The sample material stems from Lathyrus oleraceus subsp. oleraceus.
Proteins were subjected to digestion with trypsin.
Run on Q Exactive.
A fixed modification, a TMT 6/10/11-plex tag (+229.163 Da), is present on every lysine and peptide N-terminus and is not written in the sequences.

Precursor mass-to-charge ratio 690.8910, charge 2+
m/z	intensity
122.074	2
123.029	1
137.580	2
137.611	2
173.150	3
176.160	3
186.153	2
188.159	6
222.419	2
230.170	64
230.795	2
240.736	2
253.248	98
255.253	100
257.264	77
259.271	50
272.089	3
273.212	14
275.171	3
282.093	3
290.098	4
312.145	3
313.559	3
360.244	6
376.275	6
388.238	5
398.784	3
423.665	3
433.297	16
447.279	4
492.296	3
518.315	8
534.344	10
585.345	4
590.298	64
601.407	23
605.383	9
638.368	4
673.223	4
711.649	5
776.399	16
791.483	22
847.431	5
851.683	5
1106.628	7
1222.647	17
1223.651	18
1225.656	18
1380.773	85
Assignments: 376.275 -> y(1) +K, 433.297 -> y(2) +G, 534.344 -> y(3) +T, 605.383 -> y(4) +A, 791.483 -> y(6) +VS, 388.238 -> b(2) +AS, 590.298 -> b(4) +SD, 776.399 -> b(6) +VS, 847.431 -> b(7) +A, 273.212 -> a(1), 360.244 -> a(2), 447.279 -> a(3), 1380.773 -> p, 272.089 -> int(SSD-H2O), 290.098 -> int(SSD), 230.170 -> cleaved tag
Interpretation: ASSDVSATGK
Probability correct: 99%
Monoisotopic mass: 1379.7662 Da | Error: +0.9 ppm | Cleavages seen: 6 of 9 | Neutral mass: 1379.767 Da | Stretches of unproven order: A1-S2, S3-D4, V5-S6